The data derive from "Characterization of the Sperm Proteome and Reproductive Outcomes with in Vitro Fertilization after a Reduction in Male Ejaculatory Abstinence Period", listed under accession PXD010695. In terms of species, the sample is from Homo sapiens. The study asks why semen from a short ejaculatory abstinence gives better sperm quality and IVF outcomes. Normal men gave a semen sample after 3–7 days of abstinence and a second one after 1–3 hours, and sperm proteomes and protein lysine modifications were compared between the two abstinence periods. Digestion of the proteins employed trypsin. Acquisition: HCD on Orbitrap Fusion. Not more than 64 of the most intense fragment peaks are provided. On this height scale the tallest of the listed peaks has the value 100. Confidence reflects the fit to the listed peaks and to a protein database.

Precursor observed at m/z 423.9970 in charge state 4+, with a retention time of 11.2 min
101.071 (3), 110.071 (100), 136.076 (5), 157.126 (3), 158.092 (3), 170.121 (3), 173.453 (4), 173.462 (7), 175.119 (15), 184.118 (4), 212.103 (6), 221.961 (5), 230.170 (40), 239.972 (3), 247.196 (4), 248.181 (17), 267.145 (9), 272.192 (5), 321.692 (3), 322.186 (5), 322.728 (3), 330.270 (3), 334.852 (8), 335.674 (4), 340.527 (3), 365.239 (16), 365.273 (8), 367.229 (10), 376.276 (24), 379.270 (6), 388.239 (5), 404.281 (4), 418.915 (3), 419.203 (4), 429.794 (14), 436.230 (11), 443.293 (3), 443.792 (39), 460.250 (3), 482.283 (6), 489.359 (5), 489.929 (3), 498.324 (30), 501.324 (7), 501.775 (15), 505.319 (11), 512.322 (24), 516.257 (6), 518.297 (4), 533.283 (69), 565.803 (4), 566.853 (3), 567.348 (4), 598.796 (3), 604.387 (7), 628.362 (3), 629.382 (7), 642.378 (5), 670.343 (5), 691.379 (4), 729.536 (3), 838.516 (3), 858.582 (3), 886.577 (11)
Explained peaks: 110.071 is H immonium | 158.092 is y1-NH3 | 175.119 is y1 | 212.103 is int PN | 230.170 is tag ion | 267.145 is y4++ | 322.186 is y2 | 322.728 is b2++ | 335.674 is y5++ | 379.270 is b3++ | 419.203 is y3-NH3 | 436.230 is y3 | 443.792 is b4++ | 512.322 is b5++ | 516.257 is y4-NH3 | 533.283 is y4 | 629.382 is b7++ | 670.343 is y5 | 729.536 is a3 | 858.582 is a4 | 886.577 is b4
Interpretation: [TMT6plex]-K[TMT6plex]GIEHHPNFR [secure, 99%]
Calculated monoisotopic mass: 1691.9626 Da
Precursor mass error: -2.2 ppm
Explained intensity: 56%
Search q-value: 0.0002
From protein: Bifunctional UDP-N-acetylglucosamine 2-epimerase/N-acetylmannosamine kinase (GNE, Q9Y223)
Location: 268-277
Protein's organism: Homo sapiens
Stretches of unproven order: K1-G2